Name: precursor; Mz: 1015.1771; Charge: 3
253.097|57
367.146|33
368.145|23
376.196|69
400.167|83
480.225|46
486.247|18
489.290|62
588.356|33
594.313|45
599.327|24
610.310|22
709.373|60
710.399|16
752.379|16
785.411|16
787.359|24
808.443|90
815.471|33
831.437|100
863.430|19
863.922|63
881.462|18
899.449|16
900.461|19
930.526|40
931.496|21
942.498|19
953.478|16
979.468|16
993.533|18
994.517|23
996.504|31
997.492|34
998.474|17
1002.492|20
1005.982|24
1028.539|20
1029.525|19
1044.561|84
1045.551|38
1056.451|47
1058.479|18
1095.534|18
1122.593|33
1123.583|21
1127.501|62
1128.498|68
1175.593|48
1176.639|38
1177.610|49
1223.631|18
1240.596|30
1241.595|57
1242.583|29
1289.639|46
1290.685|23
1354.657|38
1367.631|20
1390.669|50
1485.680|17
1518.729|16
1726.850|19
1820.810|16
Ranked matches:
  DHFPLVVWQTGSGTQTNMNVNEVISNR, probability 99%
Elemental formula: C131H203N39O43S | Source protein: Fumarate hydratase, mitochondrial (FH, P07954) | Residues: 134-160 | Species: Homo sapiens | Measured neutral mass: 3042.509 Da | Residues whose order the peaks leave open: D1-H2, P4-L5, G11-T14, N21-E22, S25-R27
What each peak is: 253.097 = b2, 376.196 = y3, 400.167 = b3, 489.290 = y4, 588.356 = y5, 610.310 = b5, 709.373 = b6, 808.443 = b7, 831.437 = y7, 930.526 = y8, 994.517 = b8, 1044.561 = y9, 1122.593 = b9, 1175.593 = y10, 1223.631 = b10, 1289.639 = y11, 1390.669 = y12, 1518.729 = y13

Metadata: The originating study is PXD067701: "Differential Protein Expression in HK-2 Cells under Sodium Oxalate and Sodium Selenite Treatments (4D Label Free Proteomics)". Sample origin: Homo sapiens. Recorded for this sample: strain: HK-2; material: cells; treatment: sodium oxalate. Enzyme: trypsin. Spectra from Q Exactive, fragmentation method HCD.